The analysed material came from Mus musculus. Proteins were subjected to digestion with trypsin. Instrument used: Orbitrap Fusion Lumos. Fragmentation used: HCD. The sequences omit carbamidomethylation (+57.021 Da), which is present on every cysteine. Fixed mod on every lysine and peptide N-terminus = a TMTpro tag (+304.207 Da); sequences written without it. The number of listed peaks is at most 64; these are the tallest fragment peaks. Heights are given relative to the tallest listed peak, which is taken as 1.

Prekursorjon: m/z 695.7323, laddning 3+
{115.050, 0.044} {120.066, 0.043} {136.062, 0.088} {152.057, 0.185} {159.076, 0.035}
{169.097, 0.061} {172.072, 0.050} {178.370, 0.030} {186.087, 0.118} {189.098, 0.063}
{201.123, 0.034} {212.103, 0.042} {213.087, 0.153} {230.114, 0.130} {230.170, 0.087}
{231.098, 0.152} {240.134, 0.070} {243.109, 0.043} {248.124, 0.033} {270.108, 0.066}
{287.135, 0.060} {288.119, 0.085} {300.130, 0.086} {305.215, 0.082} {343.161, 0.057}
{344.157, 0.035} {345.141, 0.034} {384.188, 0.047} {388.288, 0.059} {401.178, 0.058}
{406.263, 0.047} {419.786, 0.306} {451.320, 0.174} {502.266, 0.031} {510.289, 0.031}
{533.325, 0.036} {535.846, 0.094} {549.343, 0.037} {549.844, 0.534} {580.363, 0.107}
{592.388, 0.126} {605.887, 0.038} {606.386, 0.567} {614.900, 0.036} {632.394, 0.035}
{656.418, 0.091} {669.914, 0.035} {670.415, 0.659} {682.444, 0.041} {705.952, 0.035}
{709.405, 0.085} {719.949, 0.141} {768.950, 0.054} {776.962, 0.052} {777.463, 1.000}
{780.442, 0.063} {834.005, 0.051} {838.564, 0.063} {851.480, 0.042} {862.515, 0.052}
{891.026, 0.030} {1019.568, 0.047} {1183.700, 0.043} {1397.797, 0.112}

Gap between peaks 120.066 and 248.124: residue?
Gap of 128.058 observed, consistent with residue mass 128.059 for glutamine (Q).

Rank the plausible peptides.
* TKPYIQVDIGGGQT (99%)

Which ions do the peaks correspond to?
- 777.463: b(8) 2+
- 670.415: b(6) 2+
- 606.386: b(5) 2+
- 549.844: b(4) 2+
- 419.786: b(2) 2+
- 231.098: y(2)-NH3
- 719.949: b(7) 2+
- 230.114: y(2)-H2O
- 186.087: internal GQ
- 300.130: internal GGGQ
- 288.119: y(3)-NH3
- 305.215: tag ion
- 838.564: b(2)
- 287.135: y(3)-H2O
- 401.178: y(5)-H2O
- 343.161: internal QVD
- 768.950: b(8)-NH3 2+
- 862.515: b(10) 2+
- 834.005: b(9) 2+
- 172.072: internal GGG
- 406.263: b(1)
- 115.050: internal GG
- 243.109: internal GGQ
- 120.066: y(1)
- 344.157: y(4)-H2O
- 345.141: y(4)-NH3
- 248.124: y(2)
- 502.266: internal PYIQ
- 891.026: b(11) 2+

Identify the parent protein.
Endoplasmic reticulum chaperone BiP (Hspa5, P20029), residues 125 to 138.

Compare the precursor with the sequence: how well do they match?
That is an error of -0.6 ppm, since the calculated m/z is 695.7327.